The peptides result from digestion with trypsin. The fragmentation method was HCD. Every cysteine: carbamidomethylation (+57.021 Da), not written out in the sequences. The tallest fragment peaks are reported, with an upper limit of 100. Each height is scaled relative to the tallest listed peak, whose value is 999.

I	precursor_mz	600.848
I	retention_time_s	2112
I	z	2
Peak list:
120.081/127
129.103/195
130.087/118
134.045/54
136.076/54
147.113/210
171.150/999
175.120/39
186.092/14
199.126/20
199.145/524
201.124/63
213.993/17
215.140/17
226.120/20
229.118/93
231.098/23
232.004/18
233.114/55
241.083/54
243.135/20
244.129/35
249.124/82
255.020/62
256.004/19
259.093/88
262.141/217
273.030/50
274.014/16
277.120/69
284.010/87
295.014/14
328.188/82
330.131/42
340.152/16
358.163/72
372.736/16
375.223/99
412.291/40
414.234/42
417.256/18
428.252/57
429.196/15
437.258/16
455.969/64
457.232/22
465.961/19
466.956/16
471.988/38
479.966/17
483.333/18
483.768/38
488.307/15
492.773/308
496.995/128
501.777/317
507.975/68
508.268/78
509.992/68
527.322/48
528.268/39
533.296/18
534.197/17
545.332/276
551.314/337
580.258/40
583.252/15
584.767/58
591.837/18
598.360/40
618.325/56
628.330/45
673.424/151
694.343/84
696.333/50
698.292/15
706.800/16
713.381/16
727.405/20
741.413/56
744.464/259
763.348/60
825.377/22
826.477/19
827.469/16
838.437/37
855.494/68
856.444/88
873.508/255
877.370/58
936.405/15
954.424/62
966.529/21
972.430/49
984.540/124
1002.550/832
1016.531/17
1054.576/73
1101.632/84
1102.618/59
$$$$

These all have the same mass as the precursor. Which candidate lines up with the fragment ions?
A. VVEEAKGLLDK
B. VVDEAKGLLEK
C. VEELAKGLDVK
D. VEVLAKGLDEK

VVEEAKGLLDK, labeled A.

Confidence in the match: near certain
Explained peaks: 129.103 -> y1-H2O, 130.087 -> y1-NH3, 147.113 -> y1, 171.150 -> a2, 199.145 -> b2, 201.124 -> int VE-CO, 229.118 -> int VE, 231.098 -> int EE-CO, 241.083 -> int EE-H2O, 244.129 -> y2-H2O, 259.093 -> int EE, 262.141 -> y2, 328.188 -> b3, 330.131 -> int EEA, 340.152 -> int VEE-H2O, 358.163 -> int VEE, 372.736 -> y7(2+), 375.223 -> y3, 412.291 -> int KGLL, 428.252 -> y8-H2O(2+), 429.196 -> int VEEA, 437.258 -> y8(2+), 457.232 -> b4, 488.307 -> y4, 492.773 -> y9-H2O(2+), 501.777 -> y9(2+), 527.322 -> y5-H2O, 528.268 -> b5, 545.332 -> y5, 551.314 -> y10(2+), 591.837 -> precursor-H2O(2+), 673.424 -> y6, 713.381 -> b7, 744.464 -> y7, 826.477 -> b8, 855.494 -> y8-H2O, 873.508 -> y8, 984.540 -> y9-H2O, 1002.550 -> y9, 1054.576 -> b10, 1101.632 -> y10